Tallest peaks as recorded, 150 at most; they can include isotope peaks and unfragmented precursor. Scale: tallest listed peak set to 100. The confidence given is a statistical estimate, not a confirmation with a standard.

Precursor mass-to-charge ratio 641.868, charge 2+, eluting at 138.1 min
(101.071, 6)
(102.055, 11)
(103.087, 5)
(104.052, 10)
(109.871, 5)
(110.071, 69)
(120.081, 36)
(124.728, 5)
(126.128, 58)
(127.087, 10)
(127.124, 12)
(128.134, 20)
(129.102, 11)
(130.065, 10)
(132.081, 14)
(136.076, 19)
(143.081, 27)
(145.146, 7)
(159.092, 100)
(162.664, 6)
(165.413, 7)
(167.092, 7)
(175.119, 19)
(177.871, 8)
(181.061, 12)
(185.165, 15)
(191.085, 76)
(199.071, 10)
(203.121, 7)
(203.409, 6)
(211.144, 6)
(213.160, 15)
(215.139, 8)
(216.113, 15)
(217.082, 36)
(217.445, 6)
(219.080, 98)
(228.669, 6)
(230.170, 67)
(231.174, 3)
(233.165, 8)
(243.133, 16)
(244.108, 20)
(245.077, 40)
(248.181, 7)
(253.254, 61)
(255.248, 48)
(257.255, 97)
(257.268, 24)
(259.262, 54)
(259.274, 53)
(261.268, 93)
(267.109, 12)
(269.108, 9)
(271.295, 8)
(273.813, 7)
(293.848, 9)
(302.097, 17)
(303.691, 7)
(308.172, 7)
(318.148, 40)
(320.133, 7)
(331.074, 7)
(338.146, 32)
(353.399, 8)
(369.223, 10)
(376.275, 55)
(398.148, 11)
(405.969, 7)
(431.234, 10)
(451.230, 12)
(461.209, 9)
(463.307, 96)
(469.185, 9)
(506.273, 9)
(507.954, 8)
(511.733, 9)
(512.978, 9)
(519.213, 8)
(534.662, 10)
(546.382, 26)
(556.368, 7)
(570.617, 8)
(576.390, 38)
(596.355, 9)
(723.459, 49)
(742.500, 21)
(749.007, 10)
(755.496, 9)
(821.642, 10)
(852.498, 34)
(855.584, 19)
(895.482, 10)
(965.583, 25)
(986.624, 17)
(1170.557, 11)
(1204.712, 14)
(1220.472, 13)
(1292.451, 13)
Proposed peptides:
- SMVLEFISK(tmt): secure, 99%
Mods: a TMT 6/10/11-plex tag on K9; Elemental formula: C56[13C]4H100N11[15N]O16S; Backbone bonds with an ion: 7 of 8; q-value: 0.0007; Taxon: Mytilus galloprovincialis
What each peak is: immonium E (102.06), immonium M (104.05), immonium F (120.08), reporter ion (126.13), reporter ion (127.12), reporter ion (128.13), a2 (191.09), b2 (219.08), tag ion (230.17), tag ion M+1 (231.17), b3 (318.15), y1 (376.28), b4 (431.23), y2 (463.31), y3 (576.39), y4 (723.46), y5 (852.50), y6 (965.58)

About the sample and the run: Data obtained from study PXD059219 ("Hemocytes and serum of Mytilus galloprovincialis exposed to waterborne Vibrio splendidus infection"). In terms of species, the sample is from Mytilus galloprovincialis. Protease used: trypsin. MS used: LTQ Orbitrap Elite.